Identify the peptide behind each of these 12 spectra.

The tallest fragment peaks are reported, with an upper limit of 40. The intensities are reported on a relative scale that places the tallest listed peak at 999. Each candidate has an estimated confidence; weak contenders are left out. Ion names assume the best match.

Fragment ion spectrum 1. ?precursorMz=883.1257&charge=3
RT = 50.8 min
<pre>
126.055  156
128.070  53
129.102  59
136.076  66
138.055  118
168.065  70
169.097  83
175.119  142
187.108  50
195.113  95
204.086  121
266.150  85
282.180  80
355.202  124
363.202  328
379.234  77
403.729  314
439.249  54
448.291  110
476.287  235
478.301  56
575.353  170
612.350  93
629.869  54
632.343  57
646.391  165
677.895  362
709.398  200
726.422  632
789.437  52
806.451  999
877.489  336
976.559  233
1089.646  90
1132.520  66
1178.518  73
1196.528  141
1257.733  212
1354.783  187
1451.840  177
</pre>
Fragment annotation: y(1) 175.119, y(5) 612.350, y(6) 709.398, y(6)^2 355.202, y(7) 806.451, y(7)^2 403.729, y(8) 877.489, y(8)^2 439.249, y(9) 976.559, y(10) 1089.646, y(12) 1257.733, y(13) 1354.783, y(13)^2 677.895, y(14) 1451.840, y(14)^2 726.422, b(2) 187.108, b(13) 1196.528, b(2)-H2O 169.097, b(3)-H2O 282.180, b(13)-H2O 1178.518, int. PP 195.113, int. APP 266.150, int. APPP 363.202, int. PPAI 379.234, int. PPPAI 476.287, int. PPAIV 478.301, int. PPPAIV 575.353, int. PPPKPD 632.343
Candidate: VSISM(+15.99)GTAM(+15.99)ASGAPPPAIVAPPPKPDR
Conf.: 0.90
Modifications: oxidation on M5 and oxidation on M9
Chemical formula: C115H191N31O36S2
Error: +1.6 ppm
Cleavages seen: 11 of 26
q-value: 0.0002

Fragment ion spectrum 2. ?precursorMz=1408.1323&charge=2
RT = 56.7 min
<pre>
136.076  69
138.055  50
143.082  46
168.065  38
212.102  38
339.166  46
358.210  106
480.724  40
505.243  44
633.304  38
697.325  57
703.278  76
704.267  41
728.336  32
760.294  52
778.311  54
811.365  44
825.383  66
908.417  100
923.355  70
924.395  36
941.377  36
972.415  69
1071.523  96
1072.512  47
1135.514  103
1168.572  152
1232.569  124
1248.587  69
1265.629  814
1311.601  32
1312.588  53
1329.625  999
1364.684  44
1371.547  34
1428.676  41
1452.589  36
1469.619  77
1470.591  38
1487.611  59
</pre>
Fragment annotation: y(3) 358.210, y(4) 505.243, y(5) 633.304, y(9) 1135.514, y(10) 1232.569, y(11) 1329.625, y(12) 1428.676, b(10) 778.311, b(11) 941.377, y(9)-CH4SO 1071.523, y(10)-CH4SO 1168.572, y(11)-CH4SO 1265.629, y(11)-NH3 1312.588, b(9)-H2O 703.278, b(9)-NH3 704.267, b(10)-H2O 760.294, b(11)-H2O 923.355, b(16)-NH3 1469.619, int. PN 212.102, int. PPPNYQ 697.325, int. PPNYQQ 728.336, immonium Y 136.076
Candidate: GGYGGGSGQGYNNFAVPPPNYQQM(+15.99)PNK
Conf.: 0.90
Modifications: oxidation on M24
Chemical formula: C123H175N35O40S
Error: +1.6 ppm
Cleavages seen: 9 of 26
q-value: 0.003
Source protein: RNA-binding protein cabeza (caz, Q27294)

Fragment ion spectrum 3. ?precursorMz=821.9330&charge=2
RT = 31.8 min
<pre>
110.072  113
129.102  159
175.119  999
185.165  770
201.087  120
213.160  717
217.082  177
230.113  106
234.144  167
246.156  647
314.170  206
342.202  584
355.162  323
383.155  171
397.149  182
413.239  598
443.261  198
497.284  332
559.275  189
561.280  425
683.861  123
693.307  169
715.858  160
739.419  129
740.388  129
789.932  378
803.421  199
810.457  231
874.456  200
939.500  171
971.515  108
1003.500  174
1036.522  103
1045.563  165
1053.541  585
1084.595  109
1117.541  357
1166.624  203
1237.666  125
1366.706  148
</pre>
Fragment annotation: y(1) 175.119, y(2) 246.156, y(5) 561.280, y(7) 803.421, y(8) 874.456, y(9) 1003.500, y(10) 1117.541, y(10)^2 559.275, y(13)^2 715.858, b(2) 213.160, b(3) 342.202, b(4) 413.239, y(5)-CH4SO 497.284, y(7)-CH4SO 739.419, y(8)-CH4SO 810.457, y(9)-CH4SO 939.500, y(10)-CH4SO 1053.541, y(11)-CH4SO 1166.624, y(12)-CH4SO 1237.666, y(13)-CH4SO 1366.706, y(13)-CH4SO^2 683.861, a(2) 185.165, precursor-CH4SO^2 789.932, int. EA 201.087, int. IEA 314.170
Candidate: VIEAINEANKPM(+15.99)AAR
Conf.: 0.99
Modifications: oxidation on M12
Chemical formula: C69H119N21O23S
Error: +0.4 ppm
Cleavages seen: 10 of 14
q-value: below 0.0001
Source protein: GH10002p (Dmel\CG6013, Q9VE08)

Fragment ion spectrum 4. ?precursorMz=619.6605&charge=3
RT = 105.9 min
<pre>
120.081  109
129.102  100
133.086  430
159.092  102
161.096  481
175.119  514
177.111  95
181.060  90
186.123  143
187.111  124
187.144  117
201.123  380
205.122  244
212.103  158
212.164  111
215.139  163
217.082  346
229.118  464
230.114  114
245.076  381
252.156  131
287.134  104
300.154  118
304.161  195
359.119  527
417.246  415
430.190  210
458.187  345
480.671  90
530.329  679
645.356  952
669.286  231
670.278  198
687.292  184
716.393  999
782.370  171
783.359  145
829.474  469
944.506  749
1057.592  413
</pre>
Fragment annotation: y(1) 175.119, y(2) 304.161, y(3) 417.246, y(4) 530.329, y(5) 645.356, y(6) 716.393, y(7) 829.474, y(8) 944.506, y(9) 1057.592, b(2) 245.076, b(3) 359.119, b(4) 458.187, b(6) 687.292, y(2)-NH3 287.134, b(6)-H2O 669.286, b(7)-H2O 782.370, b(7)-NH3 783.359, a(2) 217.082, a(4) 430.190, int. TI-CO 187.144, int. ID-CO 201.123, int. QT-H2O 212.103, int. TI 215.139, int. ID 229.118, int. QT 230.114, int. DLA 300.154
Candidate: DENVQTIIDLADILER
Conf.: 0.99
Modifications: none
Chemical formula: C79H133N21O30
Error: +3.7 ppm
Cleavages seen: 13 of 15
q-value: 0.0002
Source protein: Eukaryotic translation initiation factor 3 subunit K (eIF3k, Q9W2D9)

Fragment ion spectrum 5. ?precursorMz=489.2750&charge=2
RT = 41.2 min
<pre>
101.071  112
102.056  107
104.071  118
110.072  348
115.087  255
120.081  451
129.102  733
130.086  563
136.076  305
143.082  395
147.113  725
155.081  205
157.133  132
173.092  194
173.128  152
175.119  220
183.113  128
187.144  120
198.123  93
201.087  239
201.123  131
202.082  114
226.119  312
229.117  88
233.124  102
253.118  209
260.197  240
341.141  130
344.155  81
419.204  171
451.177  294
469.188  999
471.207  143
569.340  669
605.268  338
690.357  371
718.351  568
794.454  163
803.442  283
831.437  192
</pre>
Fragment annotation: y(1) 147.113, y(2) 260.197, b(3) 419.204, b(5) 605.268, b(6) 718.351, b(7) 831.437, y(1)-H2O 129.102, y(1)-NH3 130.086, a(6) 690.357, a(7) 803.442, immonium E 102.056, immonium F 120.081
Candidate: RFDEGLLK
Conf.: 0.98
Modifications: none
Chemical formula: C44H72N12O13
Error: +1.3 ppm
Cleavages seen: 4 of 7
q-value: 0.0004
Source protein: DNA-directed RNA polymerase I subunit RPA1 (RpI1, P91875)

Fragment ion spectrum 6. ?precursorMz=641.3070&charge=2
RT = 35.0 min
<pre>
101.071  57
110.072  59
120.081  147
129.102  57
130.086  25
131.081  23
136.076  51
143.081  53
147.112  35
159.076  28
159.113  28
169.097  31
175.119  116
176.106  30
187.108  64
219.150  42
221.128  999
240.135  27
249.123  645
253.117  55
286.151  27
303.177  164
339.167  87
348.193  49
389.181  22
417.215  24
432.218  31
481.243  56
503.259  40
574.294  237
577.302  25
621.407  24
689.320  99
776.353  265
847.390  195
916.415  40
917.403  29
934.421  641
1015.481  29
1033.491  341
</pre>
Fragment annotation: y(1) 175.119, y(2) 303.177, y(3) 432.218, y(4) 503.259, y(5) 574.294, y(6) 689.320, y(7) 776.353, y(8) 847.390, y(9) 934.421, y(10) 1033.491, b(2) 249.123, b(3) 348.193, y(2)-NH3 286.151, y(9)-H2O 916.415, y(9)-NH3 917.403, y(10)-H2O 1015.481, b(4)-H2O 417.215, a(2) 221.128, int. SA-CO 131.081, int. AA 143.081, int. SA 159.076, int. VS-CO 159.113, int. VS-H2O 169.097, int. VS 187.108, immonium Q 101.071, immonium F 120.081
Candidate: TFVSASDAAEQR
Conf.: 0.99
Modifications: none
Chemical formula: C53H84N16O21
Error: -0.2 ppm
Cleavages seen: 10 of 11
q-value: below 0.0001
Source protein: LD33178p (CG12258, Q9VF83)

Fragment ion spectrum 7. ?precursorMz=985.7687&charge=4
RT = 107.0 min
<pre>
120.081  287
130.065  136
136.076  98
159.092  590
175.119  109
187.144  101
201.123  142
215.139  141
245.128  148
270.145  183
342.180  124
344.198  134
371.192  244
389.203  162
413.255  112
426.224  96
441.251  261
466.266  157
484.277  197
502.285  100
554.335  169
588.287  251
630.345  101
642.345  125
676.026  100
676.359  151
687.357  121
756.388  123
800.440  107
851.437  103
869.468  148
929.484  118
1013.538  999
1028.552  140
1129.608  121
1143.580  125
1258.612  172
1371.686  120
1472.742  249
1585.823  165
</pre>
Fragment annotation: y(1) 175.119, y(4) 588.287, y(5) 687.357, y(6) 800.440, y(7) 929.484, y(8) 1028.552, y(9) 1143.580, y(10) 1258.612, y(11) 1371.686, y(12) 1472.742, y(13) 1585.823, y(17)^2 1013.538, y(17)^3 676.026, b(4) 389.203, b(5) 502.285, b(6) 630.345, b(3)-H2O 270.145, b(4)-H2O 371.192, b(5)-H2O 484.277, int. TL-CO 187.144, int. TV 201.123, int. TL 215.139, int. PF 245.128, int. PPF 342.180, int. PFV 344.198, int. PPFV 441.251, int. PPFVI 554.335, immonium F 120.081, immonium W 159.092, y(17)^3 M+1 676.359
Candidate: STVTLQPTSGSLVNLTEWPPFVITLDDVELVHFER
Conf.: 0.90
Modifications: none
Chemical formula: C180H279N43O56
Error: +3.8 ppm
Cleavages seen: 15 of 34
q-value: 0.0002
Source protein: FACT complex subunit spt16 (dre4, Q8IRG6)

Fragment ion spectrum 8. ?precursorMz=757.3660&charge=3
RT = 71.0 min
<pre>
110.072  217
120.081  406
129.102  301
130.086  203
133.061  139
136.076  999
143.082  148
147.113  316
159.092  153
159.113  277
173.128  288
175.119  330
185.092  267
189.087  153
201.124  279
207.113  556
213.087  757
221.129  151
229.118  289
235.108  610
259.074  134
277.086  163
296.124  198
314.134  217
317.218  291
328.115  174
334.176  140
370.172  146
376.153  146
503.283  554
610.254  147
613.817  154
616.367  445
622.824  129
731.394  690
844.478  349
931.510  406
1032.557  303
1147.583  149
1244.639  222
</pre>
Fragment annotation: y(1) 147.113, y(3) 317.218, y(3)^2 159.113, y(5) 503.283, y(6) 616.367, y(7) 731.394, y(8) 844.478, y(9) 931.510, y(10) 1032.557, y(11) 1147.583, y(12) 1244.639, y(12)^2 622.824, b(2) 235.108, b(3) 334.176, b(5) 610.254, y(1)-H2O 129.102, y(1)-NH3 130.086, y(12)-H2O^2 613.817, a(2) 207.113, int. SL-CO 173.128, int. DP-CO 185.092, int. ST 189.087, int. SL 201.124, int. DP 213.087, int. VE 229.118, int. EM(+15.99)-H2O 259.074, int. EM(+15.99) 277.086, int. PDT-H2O 296.124, int. PDT 314.134, int. DPD 328.115, int. VEM(+15.99) 376.153, immonium Y 136.076
Candidate: AYVEM(+15.99)STIDPDTSLDIGEGIK
Conf.: 0.99
Modifications: oxidation on M5
Chemical formula: C97H156N22O38S
Error: +4.0 ppm
Cleavages seen: 13 of 20
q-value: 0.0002
Source protein: Cytokine-like nuclear factor N-PAC (Ndf, Q8T079)

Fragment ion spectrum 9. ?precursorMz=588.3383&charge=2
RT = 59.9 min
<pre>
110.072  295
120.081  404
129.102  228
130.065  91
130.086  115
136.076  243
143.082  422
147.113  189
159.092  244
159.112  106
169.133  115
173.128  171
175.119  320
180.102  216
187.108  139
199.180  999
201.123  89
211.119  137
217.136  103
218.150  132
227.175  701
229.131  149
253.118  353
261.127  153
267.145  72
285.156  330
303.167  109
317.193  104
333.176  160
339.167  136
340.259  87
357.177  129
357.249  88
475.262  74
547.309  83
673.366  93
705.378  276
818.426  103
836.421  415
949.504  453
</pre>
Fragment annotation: y(1) 147.113, y(2) 218.150, y(3) 333.176, y(5) 547.309, y(7) 705.378, y(8) 836.421, y(9) 949.504, b(2) 227.175, b(3) 340.259, y(1)-H2O 129.102, y(1)-NH3 130.086, y(2)-NH3 201.123, a(2) 199.180
Candidate: IILMSATIDAK
Conf.: 0.99
Modifications: none
Chemical formula: C52H94N12O16S
Error: -0.9 ppm
Cleavages seen: 7 of 10
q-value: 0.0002

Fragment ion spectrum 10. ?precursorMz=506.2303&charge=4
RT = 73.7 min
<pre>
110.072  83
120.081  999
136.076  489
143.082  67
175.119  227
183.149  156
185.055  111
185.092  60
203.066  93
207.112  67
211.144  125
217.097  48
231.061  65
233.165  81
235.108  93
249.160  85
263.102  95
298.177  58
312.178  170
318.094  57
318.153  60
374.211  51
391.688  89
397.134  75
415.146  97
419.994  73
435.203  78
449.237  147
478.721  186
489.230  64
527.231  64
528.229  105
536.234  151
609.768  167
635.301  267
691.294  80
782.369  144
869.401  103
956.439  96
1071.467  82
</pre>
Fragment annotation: y(1) 175.119, y(2) 312.178, y(3) 449.237, y(5) 635.301, y(5)^2 318.153, y(6) 782.369, y(6)^2 391.688, y(7) 869.401, y(7)^2 435.203, y(8) 956.439, y(8)^2 478.721, y(9) 1071.467, y(9)^2 536.234, y(10)^2 609.768, b(2) 231.061, b(3) 318.094, b(4) 415.146, b(5) 528.229, b(6) 691.294, y(9)-H2O^2 527.231, b(4)-H2O 397.134, a(2) 203.066, int. PL-CO 183.149, int. SP 185.092, int. SF-CO 207.112, int. PL 211.144, int. SF-H2O 217.097, int. SF 235.108, int. FD 263.102, int. SPL 298.177, immonium H 110.072, immonium F 120.081, immonium Y 136.076
Candidate: DDSPLYIFDSSFGEHHR
Conf.: 0.99
Modifications: none
Chemical formula: C90H124N24O30
Error: +0.3 ppm
Cleavages seen: 14 of 16
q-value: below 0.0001
Source protein: Bifunctional arginine demethylase and lysyl-hydroxylase JMJD6 (JMJD6, Q9VD28)

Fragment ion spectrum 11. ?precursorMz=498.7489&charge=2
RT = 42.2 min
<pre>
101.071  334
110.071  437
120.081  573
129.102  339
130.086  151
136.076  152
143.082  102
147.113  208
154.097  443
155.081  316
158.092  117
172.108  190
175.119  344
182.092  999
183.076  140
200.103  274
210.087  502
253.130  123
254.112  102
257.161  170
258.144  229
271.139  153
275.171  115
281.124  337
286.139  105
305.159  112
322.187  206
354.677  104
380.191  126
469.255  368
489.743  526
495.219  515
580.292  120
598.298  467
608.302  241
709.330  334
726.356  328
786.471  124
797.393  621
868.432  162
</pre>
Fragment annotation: y(1) 175.119, y(2) 322.187, y(3) 469.255, y(4) 598.298, y(5) 726.356, y(6) 797.393, y(7) 868.432, b(2) 200.103, b(3) 271.139, y(1)-NH3 158.092, y(2)-NH3 305.159, y(4)-H2O 580.292, y(5)-NH3 709.330, y(5)-H2O^2 354.677, b(2)-H2O 182.092, b(2)-NH3 183.076, b(3)-H2O 253.130, b(3)-NH3 254.112, a(1) 101.071, a(2) 172.108, precursor-H2O^2 489.743, int. AA 143.082, immonium F 120.081
Candidate: QAAQEFFR
Conf.: 0.99
Modifications: none
Chemical formula: C45H65N13O13
Error: +0.8 ppm
Cleavages seen: 7 of 7
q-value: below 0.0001
Source protein: Probable U2 small nuclear ribonucleoprotein A' (U2A, Q9V4Q8)

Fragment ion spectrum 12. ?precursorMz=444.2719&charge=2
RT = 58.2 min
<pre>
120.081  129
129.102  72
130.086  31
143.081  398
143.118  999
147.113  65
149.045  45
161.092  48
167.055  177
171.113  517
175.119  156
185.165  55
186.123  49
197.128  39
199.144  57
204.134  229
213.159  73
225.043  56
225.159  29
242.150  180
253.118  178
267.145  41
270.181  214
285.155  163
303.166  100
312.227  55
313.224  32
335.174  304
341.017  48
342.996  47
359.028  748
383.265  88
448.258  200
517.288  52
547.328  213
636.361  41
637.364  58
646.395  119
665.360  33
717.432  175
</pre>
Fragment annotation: y(1) 147.113, y(2) 204.134, y(3) 335.174, y(4) 448.258, y(5) 547.328, y(6) 646.395, y(7) 717.432, b(2) 171.113, b(3) 242.150, y(1)-H2O 129.102, y(1)-NH3 130.086, y(2)-H2O 186.123, a(2) 143.118, int. VL-CO 185.165, int. VV 199.144, int. VL 213.159, int. AVV 270.181, int. VVL 312.227, int. LAVV 383.265
Candidate: GLAVVLMGK
Conf.: 0.99
Modifications: none
Chemical formula: C40H74N10O10S
Error: -2.0 ppm
Cleavages seen: 7 of 8
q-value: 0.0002
Source protein: Large ribosomal subunit protein uL10 (RpLP0, P19889)

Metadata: Species sampled: Drosophila melanogaster. Cleaved with trypsin. Instrument: Q Exactive; fragmentation: HCD.